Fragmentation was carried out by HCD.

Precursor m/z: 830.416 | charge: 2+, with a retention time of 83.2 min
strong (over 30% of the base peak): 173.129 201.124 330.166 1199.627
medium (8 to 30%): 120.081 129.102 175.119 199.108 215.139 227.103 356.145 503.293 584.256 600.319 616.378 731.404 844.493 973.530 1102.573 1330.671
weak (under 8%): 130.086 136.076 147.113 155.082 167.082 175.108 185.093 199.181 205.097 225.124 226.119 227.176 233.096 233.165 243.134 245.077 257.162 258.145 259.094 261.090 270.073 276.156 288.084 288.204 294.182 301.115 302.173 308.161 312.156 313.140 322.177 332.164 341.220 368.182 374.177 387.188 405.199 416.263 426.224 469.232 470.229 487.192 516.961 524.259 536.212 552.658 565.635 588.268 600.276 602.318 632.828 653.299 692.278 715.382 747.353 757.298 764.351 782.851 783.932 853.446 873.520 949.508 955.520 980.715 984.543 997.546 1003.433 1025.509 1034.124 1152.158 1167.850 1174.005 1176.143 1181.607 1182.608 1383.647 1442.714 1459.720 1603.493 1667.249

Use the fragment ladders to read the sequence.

Precursor: m/z 830.416; charge: 2+; neutral mass: 1658.817 Da.

y ions read from the C-terminal end; the starting point is water plus a proton (19.018):
y1 175.119: +156.101 = R
y2 288.204: +113.085 = L/I
y3 416.263: +128.059 = Q
y4 503.293: +87.030 = S
y5 616.378: +113.085 = L/I
y6 731.404: +115.026 = D
y7 844.493: +113.089 = L/I
y8 973.530: +129.037 = E
y9 1102.573: +129.043 = E
y10 1199.627: +97.054 = P
y11 1330.671: +131.044 = M
y12 1459.720: +129.049 = E
Step from the last y ion to MH+: 200.10 = a gap that could be L/I + S, or T + V

b series | from N-terminus | start H+ (1.007):
b2 201.124: +200.117 = a gap that could be L/I + S, or T + V
b3 330.166: +129.042 = E

These singly charged ions give only part of the sequence: [gap 200.117]EMPEELDLSQLR. Read L as L or I.

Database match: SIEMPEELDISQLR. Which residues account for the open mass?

- SI: calculated 200.116, observed 200.117
Peptide mass: 1658.819 Da (calculated).

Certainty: confident, 99%
Fragment assignments:
- a2, 173.129
- y1, 175.119
- int. PE-CO, 199.108
- b2, 201.124
- int. IE-CO, 215.139
- int. IE-H2O, 225.124
- int. PE, 227.103
- int. EM-CO, 233.096
- int. IE, 243.134
- int. EE, 259.094
- int. EM, 261.090
- y2, 288.204
- a3, 302.173
- b3-H2O, 312.156
- b3, 330.166
- int. PEE, 356.145
- int. IEM, 374.177
- y3, 416.263
- int. PEEL, 469.232
- y4, 503.293
- int. PEELD, 584.256
- y10 2+, 600.319
- y5, 616.378
- y6, 731.404
- y7, 844.493
- y8-H2O, 955.520
- y8, 973.530
- y9, 1102.573
- y10-H2O, 1181.607
- y10-NH3, 1182.608
- y10, 1199.627
- y11, 1330.671
- y12, 1459.720